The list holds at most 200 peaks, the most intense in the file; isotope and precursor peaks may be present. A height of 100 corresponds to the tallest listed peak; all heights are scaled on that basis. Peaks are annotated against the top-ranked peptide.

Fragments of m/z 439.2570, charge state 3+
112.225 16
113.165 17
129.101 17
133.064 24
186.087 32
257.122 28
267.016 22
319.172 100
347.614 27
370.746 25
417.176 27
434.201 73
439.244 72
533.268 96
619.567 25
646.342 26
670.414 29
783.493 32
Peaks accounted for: 319.172 [y3], 533.268 [y5], 434.201 [y4], 783.493 [b7], 670.414 [b6], 417.176 [y4-NH3], 646.342 [y6]
Putative peptide: KLVLESIVDSGR
Conf.: strong, 90%
Other contenders: none close
Molecular formula: C57H102N16O19
Monoisotopic mass: 1314.7507 Da
Share of listed intensity explained: 56%
Bonds covered: 4 of 11
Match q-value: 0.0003
Precursor neutral mass: 1314.749 Da
Residues whose order the peaks leave open: K1-S6, S10-R12

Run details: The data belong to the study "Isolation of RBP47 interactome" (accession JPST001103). Source organism: Arabidopsis thaliana. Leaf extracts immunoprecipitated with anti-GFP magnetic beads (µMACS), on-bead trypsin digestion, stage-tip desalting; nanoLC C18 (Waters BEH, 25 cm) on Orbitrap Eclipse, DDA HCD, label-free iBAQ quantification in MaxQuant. The sample: material: leaf; extract: anti-GFP immunoprecipitate, on-bead tryptic digest. The protease used was trypsin.